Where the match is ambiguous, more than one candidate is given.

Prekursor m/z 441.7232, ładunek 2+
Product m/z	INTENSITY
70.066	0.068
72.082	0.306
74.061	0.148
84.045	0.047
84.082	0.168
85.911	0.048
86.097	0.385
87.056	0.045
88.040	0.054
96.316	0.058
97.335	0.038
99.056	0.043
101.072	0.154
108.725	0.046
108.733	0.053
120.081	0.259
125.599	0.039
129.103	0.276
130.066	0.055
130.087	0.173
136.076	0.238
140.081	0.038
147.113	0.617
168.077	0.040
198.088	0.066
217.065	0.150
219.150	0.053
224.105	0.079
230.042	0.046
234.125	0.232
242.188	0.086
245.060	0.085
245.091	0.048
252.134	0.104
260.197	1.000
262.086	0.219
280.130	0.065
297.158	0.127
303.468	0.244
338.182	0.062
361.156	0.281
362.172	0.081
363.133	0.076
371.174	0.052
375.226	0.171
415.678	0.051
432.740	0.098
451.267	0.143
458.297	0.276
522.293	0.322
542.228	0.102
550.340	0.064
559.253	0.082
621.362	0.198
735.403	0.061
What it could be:
1. M(ox)NVFDIK (very strong, 99%)
Modified residues: oxidation on M1
Calculated monoisotopic mass: 881.4317 Da
Precursor mass error: +0.2 ppm
Bond coverage: 6 of 6
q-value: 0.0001
Measured neutral mass: 881.432 Da
Residues the ladder does not order: none
Fragment matches:
72.08	Imm-V
84.08	Imm-K-NH3
86.10	Imm-L/I
87.06	Imm-N
88.04	Imm-D
120.08	Imm-F
129.10	y(1)-H2O
130.09	y(1)-NH3
147.11	y(1)
198.09	b(2)-CH4SO
242.19	y(2)-H2O
245.06	b(2)-NH3
260.20	y(2)
262.09	b(2)
297.16	b(3)-CH4SO
361.16	b(3)
362.17	int(VFD)
375.23	y(3)
522.29	y(4)
559.25	b(5)-CH4SO
621.36	y(5)
735.40	y(6)

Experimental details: Sample species: Drosophila melanogaster. The sample: material: cultured cells; medium: Schneider's Drosophila medium; time: 48 h. Digest: trypsin. Instrument: Q Exactive HF, HCD.